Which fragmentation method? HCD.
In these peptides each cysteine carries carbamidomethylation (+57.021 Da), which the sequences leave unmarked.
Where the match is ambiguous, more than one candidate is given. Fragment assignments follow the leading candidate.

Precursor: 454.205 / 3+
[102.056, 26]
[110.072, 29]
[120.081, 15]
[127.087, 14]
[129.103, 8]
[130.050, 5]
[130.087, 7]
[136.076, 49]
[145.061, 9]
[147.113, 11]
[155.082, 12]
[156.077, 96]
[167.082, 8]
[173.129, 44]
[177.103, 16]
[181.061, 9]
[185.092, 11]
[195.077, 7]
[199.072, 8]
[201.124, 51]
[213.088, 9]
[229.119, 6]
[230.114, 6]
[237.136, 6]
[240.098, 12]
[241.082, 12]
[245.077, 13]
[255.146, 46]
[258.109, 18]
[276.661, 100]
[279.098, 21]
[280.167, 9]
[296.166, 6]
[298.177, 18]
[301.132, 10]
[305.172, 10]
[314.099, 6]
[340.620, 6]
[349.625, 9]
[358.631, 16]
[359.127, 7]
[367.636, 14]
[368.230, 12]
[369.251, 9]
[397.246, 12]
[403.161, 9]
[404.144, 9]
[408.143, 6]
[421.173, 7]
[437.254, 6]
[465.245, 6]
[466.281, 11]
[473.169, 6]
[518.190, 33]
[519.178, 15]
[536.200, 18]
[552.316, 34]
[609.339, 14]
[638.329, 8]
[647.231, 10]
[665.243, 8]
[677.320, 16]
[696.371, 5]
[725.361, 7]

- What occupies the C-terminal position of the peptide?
  H, histidine.

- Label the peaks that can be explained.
  156.077	y1
255.146	y2
368.230	y3
552.316	y5
276.661	y5^2
609.339	y6
305.172	y6^2
696.371	y7
258.109	b2
421.173	b3
536.200	b4
665.243	b5
237.136	y2-18
437.254	y4-18
296.166	y6-18^2
240.098	b2-18
241.082	b2-17
403.161	b3-18
404.144	b3-17
518.190	b4-18
519.178	b4-17
647.231	b5-18
230.114	a2
127.087	GP-28 internal
145.061	SG internal
155.082	GP internal
167.082	PS-18 internal
173.129	SI-28 internal
185.092	PS internal
201.124	SI internal
245.077	DE internal
279.098	YD internal
280.167	PSI-18 internal
298.177	PSI internal
397.246	PSIV internal
408.143	EYD internal
102.056	imm E
110.072	imm H
136.076	imm Y

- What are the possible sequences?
  QEYDESGPSIVH
Chance of being right: 99%
Not ruled out: none close

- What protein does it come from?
  Actin, cytoplasmic 2 (ACTG1, P63261), residues 360 to 371; the same sequence is also encoded elsewhere (other genes: 6).